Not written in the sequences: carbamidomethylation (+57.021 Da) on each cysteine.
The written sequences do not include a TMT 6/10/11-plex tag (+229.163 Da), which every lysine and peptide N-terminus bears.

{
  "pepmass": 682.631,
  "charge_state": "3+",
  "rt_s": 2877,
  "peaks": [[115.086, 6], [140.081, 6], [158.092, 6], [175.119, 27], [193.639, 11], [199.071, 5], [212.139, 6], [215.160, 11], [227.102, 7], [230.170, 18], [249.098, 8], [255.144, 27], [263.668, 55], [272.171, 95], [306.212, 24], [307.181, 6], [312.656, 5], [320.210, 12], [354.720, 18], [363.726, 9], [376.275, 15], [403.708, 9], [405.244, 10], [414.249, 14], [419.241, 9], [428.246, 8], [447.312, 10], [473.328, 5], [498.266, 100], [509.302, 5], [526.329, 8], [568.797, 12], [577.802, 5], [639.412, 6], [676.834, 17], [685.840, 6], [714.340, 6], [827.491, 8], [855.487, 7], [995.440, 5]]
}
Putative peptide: RAS[Phospho]ISEPS[Phospho]DTDPEPR
Confidence: 0.85
Competing matches: RAS[Phospho]ISEPSDT[Phospho]DPEPR, probability 0.10
Mods: phosphorylation on S3 and phosphorylation on S8; Molecular formula: C75[13C]4H131N22[15N]O36P2; Matched intensity: 67%; Cleavages seen: 6 of 14; Taxon: Homo sapiens; Residues the ladder does not order: A2-S3, I4-D9, T10-D11, P12-E13
Ion assignments (best match): 158.092 y1-NH3; 175.119 y1; 193.639 b1++; 227.102 int(EP); 230.170 cleaved tag; 255.144 y2-NH3; 263.668 b3-H3PO4++; 272.171 y2; 312.656 b3++; 320.210 b4-H3PO4++; 363.726 b5-H3PO4++; 403.708 b5-H2O++; 428.246 b6-H3PO4++; 498.266 y4; 526.329 b3-H3PO4; 639.412 b4-H3PO4; 714.340 y6; 855.487 b6-H3PO4; 995.440 y9-H3PO4

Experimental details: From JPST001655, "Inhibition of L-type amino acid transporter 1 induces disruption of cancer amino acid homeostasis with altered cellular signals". The sample was sourced from Homo sapiens. Experimental condition: material: biliary tract cancer cells; strain: KKU-100; time: 15 min; extract: Fe(III)-IMAC phosphopeptide enrichment. Digestion: trypsin. These spectra were measured on Q Exactive.